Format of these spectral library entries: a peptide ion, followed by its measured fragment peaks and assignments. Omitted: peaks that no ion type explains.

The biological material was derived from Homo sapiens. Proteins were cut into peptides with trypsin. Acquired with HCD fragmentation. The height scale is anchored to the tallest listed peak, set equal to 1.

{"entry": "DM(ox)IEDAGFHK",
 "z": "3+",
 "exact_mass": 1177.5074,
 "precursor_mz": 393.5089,
 "ms2": {"102.055": [0.413, "immonium E"], "110.072": [0.714, "immonium H"], "120.081": [0.929, "immonium F"], "129.102": [1.000, "y1-H2O"], "130.086": [0.473, "y1-NH3"], "147.113": [0.732, "y1"], "199.071": [0.390, "b2-CH4SO"], "244.634": [0.226, "y4++"], "263.070": [0.541, "b2"], "266.160": [0.242, "y2-H2O"], "280.153": [0.935, "y5++"], "284.170": [0.442, "y2"], "342.155": [0.183, "int. GFH"], "358.159": [0.168, "int. IED"], "372.175": [0.331, "p-CH4SO+++"], "376.155": [0.187, "b3"], "431.237": [0.165, "y3"], "441.197": [0.080, "b4-CH4SO"], "488.261": [0.639, "y4"], "556.224": [0.254, "b5-CH4SO"], "559.299": [0.264, "y5"], "674.327": [0.253, "y6"], "785.358": [0.140, "y7-H2O"], "803.361": [0.202, "y7"]}}
How sure: almost certain, 99%

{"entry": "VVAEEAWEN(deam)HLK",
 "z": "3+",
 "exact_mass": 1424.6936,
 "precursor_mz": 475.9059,
 "ms2": {"102.055": [0.314, "immonium E"], "110.071": [0.266, "immonium H"], "129.102": [0.497, "y1-H2O"], "130.086": [0.338, "y1-NH3"], "147.113": [0.595, "y1"], "159.092": [0.789, "immonium W"], "171.149": [1.000, "a2"], "199.144": [0.297, "b2"], "260.197": [0.163, "y2"], "330.129": [0.279, "int. AEE"], "397.255": [0.290, "y3"], "401.164": [0.102, "int. AEEA"], "405.693": [0.081, "y6-NH3++"], "494.271": [0.079, "y4-H2O"], "505.241": [0.095, "y8-H2O++"], "512.285": [0.268, "y4"], "623.320": [0.148, "y5-H2O"], "641.325": [0.349, "y5"], "827.404": [0.308, "y6"], "898.448": [0.186, "y7"], "1027.482": [0.130, "y8"]}}
How sure: almost certain, 99%